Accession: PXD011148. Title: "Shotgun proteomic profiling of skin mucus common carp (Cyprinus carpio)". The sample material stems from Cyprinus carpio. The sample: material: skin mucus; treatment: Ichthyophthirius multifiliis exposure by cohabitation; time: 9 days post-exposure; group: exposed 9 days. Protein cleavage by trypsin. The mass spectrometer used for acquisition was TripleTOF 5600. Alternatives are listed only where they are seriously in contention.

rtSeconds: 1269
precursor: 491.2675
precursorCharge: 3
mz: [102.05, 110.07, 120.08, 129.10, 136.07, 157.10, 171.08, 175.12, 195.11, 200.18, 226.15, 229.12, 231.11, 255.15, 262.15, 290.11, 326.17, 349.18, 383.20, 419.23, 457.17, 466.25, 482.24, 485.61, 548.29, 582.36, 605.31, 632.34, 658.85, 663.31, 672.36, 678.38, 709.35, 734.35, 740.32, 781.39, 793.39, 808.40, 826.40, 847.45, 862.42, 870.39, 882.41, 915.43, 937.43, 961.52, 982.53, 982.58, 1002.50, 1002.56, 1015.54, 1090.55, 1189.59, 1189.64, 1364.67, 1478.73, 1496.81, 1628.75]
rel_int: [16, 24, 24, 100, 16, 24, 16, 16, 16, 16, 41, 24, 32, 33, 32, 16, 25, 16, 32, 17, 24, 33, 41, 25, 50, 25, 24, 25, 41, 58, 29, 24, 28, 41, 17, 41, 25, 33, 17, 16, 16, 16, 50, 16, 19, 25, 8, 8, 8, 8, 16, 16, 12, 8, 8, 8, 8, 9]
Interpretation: KGPVEVKADEFPR (secure, 99%)
Modified residues: none | Elemental formula: C66H106N18O20 | Error: -1.6 ppm | Explained intensity: 19% | Bonds covered: 8 of 12 | Residues whose order the peaks leave open: G2-P3, V6-K7, D9-E10, F11-P12
Annotation: 175.12 [y1], 419.23 [y3], 663.31 [y5], 734.35 [y6], 961.52 [y8], 1090.55 [y9], 1189.64 [y10], 672.36 [y12²⁺], 255.15 [y2-NH3], 120.08 [immonium F]